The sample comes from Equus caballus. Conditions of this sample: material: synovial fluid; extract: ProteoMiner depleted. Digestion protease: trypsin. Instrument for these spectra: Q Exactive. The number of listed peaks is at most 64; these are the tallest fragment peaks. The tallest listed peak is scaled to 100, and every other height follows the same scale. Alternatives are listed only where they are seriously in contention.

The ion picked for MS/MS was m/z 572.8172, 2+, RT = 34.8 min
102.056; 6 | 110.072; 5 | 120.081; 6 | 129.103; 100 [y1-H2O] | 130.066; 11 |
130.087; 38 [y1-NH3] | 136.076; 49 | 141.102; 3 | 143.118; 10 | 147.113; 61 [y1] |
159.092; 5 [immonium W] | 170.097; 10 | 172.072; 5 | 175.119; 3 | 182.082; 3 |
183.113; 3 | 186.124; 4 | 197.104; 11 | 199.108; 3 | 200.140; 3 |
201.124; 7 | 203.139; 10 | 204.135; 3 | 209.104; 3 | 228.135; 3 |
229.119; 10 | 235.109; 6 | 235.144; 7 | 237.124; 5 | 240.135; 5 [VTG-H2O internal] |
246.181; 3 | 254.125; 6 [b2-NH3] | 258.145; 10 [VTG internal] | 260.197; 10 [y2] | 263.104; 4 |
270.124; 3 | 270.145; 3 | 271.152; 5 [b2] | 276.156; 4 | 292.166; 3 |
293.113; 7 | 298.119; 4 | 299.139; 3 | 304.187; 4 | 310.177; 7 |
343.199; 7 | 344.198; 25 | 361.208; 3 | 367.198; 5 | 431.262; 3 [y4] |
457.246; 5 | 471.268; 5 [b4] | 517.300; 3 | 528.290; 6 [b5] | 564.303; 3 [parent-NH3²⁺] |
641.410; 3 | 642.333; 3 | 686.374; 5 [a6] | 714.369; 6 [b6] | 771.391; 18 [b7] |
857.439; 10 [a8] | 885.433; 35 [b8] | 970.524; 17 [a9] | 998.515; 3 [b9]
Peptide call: (+57.02)-GRVTGWGNLK - possible, 60%
Neutral mass: 1143.620 Da